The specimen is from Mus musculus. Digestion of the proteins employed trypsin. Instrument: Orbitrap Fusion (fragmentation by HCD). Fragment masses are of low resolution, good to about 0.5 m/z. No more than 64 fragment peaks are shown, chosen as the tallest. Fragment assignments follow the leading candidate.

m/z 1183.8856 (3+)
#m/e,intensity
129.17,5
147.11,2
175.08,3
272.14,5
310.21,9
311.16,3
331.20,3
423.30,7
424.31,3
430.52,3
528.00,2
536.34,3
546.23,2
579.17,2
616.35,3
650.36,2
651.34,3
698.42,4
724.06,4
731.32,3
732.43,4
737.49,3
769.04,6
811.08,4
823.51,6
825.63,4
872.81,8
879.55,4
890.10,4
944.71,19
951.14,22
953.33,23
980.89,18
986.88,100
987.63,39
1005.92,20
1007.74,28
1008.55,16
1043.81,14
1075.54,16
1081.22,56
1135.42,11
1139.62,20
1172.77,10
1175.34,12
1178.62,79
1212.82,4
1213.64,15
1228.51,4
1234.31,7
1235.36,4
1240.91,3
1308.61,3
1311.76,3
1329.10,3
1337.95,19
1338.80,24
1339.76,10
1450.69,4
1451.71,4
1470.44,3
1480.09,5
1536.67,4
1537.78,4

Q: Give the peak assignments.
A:
147.11 y1 +K
310.21 y2 +Y
423.30 y3 +L
536.34 y4 +I
1311.76 y12
1536.67 y14 +PK
769.04 y14++
825.63 y15++ +L
944.71 y17++ +HT
986.88 y28+++
272.14 b2 +RD
737.49 b7
1175.34 b11
951.14 b18++
1007.74 b19++ +L
1005.92 b29+++
1081.22 b31+++ +IL
953.33 b9-H2O
331.20 a3
424.31 y3 13C
1537.78 y14 13C

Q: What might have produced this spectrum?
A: RDSAYGSFSTCSSTPDHTLPKADASSTENILYK
Estimated confidence: 0.99

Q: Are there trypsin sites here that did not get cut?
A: Yes; the enzyme missed 2, after R1 and K21.

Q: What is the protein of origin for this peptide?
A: Protein Shroom2 (Shroom2, A2ALU4), residues 211 to 243.

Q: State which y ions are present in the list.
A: y1, y2, y3, y4, y12, y14, y15, y17 and y28.